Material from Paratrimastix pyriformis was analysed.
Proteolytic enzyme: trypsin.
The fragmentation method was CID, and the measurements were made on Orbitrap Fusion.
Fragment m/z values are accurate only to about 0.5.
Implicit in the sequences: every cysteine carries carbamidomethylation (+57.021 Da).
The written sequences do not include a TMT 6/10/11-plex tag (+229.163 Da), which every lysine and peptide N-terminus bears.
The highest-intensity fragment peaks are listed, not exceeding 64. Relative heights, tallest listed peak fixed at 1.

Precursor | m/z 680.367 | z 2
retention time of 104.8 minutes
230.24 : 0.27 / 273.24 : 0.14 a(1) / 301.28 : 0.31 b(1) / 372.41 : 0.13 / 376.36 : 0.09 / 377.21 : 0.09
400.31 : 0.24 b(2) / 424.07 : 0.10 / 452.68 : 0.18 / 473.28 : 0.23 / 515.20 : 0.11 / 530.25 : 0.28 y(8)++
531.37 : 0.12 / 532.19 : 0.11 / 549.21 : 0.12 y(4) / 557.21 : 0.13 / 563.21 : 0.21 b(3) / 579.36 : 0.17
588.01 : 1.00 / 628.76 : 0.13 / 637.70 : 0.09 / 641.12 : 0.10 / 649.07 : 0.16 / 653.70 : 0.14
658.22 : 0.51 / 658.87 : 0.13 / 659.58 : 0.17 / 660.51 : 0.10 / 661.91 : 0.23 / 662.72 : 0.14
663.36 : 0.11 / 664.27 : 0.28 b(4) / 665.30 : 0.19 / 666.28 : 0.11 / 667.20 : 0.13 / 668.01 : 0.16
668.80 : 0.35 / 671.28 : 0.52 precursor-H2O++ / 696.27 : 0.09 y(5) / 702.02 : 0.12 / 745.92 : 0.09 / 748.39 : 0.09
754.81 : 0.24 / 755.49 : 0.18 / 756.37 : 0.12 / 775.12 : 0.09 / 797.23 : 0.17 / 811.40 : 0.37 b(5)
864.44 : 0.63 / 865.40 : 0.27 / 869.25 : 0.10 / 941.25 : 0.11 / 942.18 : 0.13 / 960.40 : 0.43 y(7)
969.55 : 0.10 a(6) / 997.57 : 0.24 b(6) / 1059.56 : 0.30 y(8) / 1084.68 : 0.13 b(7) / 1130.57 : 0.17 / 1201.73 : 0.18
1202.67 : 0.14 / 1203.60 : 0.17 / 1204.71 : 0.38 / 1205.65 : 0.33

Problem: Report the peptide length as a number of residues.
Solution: The peptide has 9 residues.

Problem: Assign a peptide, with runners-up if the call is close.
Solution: AVYTFWSTR (0.99)